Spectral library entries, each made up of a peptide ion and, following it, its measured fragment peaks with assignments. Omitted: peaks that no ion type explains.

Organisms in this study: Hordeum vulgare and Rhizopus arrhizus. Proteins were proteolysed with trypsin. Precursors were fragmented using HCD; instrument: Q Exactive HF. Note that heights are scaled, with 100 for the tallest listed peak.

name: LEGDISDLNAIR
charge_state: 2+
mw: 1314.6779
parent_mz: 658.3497
mzs: [102.056,175.119,215.140,243.134,701.393,788.418,901.507,1073.557]
intensities: [23,24,100,43,42,75,32,74]
assignment: ["immonium E","y1","a2","b2","y6","y7","y8","y10"]
Estimated probability: 0.99

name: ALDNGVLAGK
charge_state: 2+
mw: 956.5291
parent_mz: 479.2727
mzs: [72.081,84.081,86.097,129.102,157.133,185.129,204.135,275.172,386.168,388.255,544.344]
intensities: [47,12,100,12,69,14,11,20,8,15,7]
assignment: ["immonium V","immonium K-NH3","immonium L/I","y1-H2O","a2","b2","y2","y3","int(DNGV)","y4","y6"]
Estimated probability: 0.99